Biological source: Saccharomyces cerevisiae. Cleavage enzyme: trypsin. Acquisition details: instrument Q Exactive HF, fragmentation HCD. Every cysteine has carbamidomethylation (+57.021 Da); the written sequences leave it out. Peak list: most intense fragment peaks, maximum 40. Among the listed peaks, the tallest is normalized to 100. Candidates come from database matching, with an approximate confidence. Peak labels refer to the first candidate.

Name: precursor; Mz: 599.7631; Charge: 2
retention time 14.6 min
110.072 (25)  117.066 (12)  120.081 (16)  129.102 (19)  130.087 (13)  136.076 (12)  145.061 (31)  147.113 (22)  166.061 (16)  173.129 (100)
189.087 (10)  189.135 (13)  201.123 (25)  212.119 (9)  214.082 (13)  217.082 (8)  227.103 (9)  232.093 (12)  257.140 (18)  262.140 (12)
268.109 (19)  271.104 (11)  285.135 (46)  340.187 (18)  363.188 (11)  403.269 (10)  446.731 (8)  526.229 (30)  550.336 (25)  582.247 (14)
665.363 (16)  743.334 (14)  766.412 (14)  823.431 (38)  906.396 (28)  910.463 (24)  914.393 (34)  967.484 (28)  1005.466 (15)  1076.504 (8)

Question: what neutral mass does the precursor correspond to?
That works out to 1197.512 Da: (m/z − 1.00728) × 2.

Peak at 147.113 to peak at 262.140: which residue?
The peaks are 115.027 apart, matching aspartate (D) with residue mass 115.027.

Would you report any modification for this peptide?
No modifications to list.

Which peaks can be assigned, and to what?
[(147.113, "y1"), (262.140, "y2"), (363.188, "y3"), (914.393, "y8"), (526.229, "y9^2"), (285.135, "b2"), (129.102, "y1-H2O"), (130.087, "y1-NH3"), (257.140, "a2"), (110.072, "immonium H"), (120.081, "immonium F")]

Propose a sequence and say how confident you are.
1. FHGMDFTTDK, 99%

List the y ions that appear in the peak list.
y1, y2, y3, y8 and y9.

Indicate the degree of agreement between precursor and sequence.
theoretical_mz=599.7635; error=-0.7 ppm.